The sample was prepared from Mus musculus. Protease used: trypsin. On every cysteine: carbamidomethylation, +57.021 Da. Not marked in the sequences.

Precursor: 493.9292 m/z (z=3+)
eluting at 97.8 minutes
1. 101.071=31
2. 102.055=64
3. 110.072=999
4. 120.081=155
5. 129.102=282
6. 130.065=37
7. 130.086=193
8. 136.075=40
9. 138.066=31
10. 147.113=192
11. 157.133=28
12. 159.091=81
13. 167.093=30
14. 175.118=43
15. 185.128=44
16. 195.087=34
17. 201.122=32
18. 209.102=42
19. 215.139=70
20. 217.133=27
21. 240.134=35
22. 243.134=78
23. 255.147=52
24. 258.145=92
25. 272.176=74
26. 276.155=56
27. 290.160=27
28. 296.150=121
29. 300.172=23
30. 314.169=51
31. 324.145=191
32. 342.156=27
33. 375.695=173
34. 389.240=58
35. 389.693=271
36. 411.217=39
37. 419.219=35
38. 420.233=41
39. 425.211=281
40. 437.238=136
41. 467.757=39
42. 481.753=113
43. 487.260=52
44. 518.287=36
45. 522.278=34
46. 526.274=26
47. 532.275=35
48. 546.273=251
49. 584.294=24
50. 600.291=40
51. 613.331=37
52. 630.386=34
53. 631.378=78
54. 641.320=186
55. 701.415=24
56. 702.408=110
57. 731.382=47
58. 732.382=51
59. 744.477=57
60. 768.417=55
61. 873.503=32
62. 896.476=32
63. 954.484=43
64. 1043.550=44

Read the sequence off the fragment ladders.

Neutral precursor mass: 1478.766 Da, from m/z 493.9292 at charge 3+.

The y ladder begins at 19.018 (water plus a proton) and is read from the C-terminus:
y1 147.113: +128.095 = K
y2 276.155: +129.042 = perhaps E
y3 389.240: +113.085 = L/I
y4 518.287: +129.047 = E
y6 702.408: +184.121 = a gap, perhaps A + L/I
y8 896.476: +194.068 = a gap, perhaps G + H
y9 1043.550: +147.074 = F
Final y -> MH+: 436.22 = an unread stretch

Reading from the N-terminal end, the b series starts at a proton (1.007):
b2 324.145: +323.138 = a gap, perhaps H + W
b4 584.294: +260.149 = a gap, perhaps F + L/I
b5 641.320: +57.026 = G

b 324.145 plus y 1043.550 differs from the neutral mass plus two protons by 113.09 = L/I
b 641.320 plus y 702.408 differs from the neutral mass plus two protons by 137.05 = H

Partial sequence: (323.138 Da)LFGH(184.121 Da)EL(129.042 Da)K. Any L could be I.

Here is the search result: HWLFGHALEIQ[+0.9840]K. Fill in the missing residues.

HW weighs 323.138, for the gap of 323.138.
AL weighs 184.121, for the gap of 184.121.
Q[+0.9840] weighs 129.043, for the gap of 129.042.
Whole peptide: calculated 1478.767 Da, measured 1478.766.

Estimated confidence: 0.99
Peak assignments: imm(E) at 102.055, imm(H) at 110.072, imm(F) at 120.081, y1-H2O at 129.102, y1-NH3 at 130.086, y1 at 147.113, int. AL-CO at 157.133, imm(W) at 159.091, int. GH-CO at 167.093, int. AL at 185.128, int. GH at 195.087, int. HA at 209.102, int. LE-CO at 215.139, int. LE at 243.134, y2-H2O at 258.145, int. WL-CO at 272.176, y2 at 276.155, a2 at 296.150, int. WL at 300.172, int. ALE at 314.169, b2 at 324.145, int. FGH at 342.156, y3 at 389.240, b6++ at 389.693, b3-H2O at 419.219, y7++ at 420.233, b7++ at 425.211, b8++ at 481.753, y4 at 518.287, y9++ at 522.278, b9++ at 546.273, b4 at 584.294, b5 at 641.320, y6 at 702.408, y8 at 896.476, y9 at 1043.550